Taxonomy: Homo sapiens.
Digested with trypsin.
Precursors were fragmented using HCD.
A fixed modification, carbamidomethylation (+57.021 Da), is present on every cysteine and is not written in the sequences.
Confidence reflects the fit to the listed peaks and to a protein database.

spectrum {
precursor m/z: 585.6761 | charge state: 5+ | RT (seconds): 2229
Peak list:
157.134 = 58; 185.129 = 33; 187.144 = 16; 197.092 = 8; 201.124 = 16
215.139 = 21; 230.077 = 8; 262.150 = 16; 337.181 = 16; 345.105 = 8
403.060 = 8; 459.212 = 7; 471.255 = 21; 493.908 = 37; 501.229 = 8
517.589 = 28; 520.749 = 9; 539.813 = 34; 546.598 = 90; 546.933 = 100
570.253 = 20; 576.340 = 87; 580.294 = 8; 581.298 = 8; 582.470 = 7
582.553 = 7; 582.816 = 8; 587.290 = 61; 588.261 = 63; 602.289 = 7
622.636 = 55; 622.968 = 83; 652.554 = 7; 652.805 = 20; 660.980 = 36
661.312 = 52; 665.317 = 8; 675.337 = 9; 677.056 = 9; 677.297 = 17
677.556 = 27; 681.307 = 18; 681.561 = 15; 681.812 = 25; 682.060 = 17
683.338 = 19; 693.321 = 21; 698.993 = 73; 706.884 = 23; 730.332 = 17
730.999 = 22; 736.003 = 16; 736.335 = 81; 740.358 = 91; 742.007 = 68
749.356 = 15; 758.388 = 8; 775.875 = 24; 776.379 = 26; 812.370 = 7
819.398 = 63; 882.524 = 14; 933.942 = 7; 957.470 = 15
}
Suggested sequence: ALDSNSLENDDLSAPGREPGHFNPESR
Match confidence: very strong, 99%
Modified residues: none; Molecular formula: C121H186N38O47; Calculated monoisotopic mass: 2923.3333 Da; Mass error: +3.7 ppm; Protein: Leucine-rich repeat flightless-interacting protein 1 (LRRFIP1, Q32MZ4); Protein positions: 763-789; Protein's organism: Homo sapiens; Precursor neutral mass: 2923.344 Da
Ions assigned: y15(3+) isotope 546.933 | y13(2+) 740.358 | y15(3+) 546.598 | y17(3+) isotope 622.968 | y19(3+) 698.993 | y20(3+) 742.007 | b6 588.261 | y15(2+) 819.398 | a2 157.134 | y17(3+) 622.636 | y18(3+) isotope 661.312 | y13(3+) 493.908 | y18(3+) 660.980 | b2 185.129 | y14(3+) 517.589 | y14(2+) isotope 776.379 | y14(2+) 775.875 | b6-H2O 570.253 | b7-H2O 683.338 | SL internal 201.124 | y2 262.150 | y6 749.356 | y9(2+) 520.749 | ND internal 230.077 | NDD internal 345.105 | b5 501.229 | y5 602.289 | b18-H2O(2+) 933.942 | b8-H2O 812.370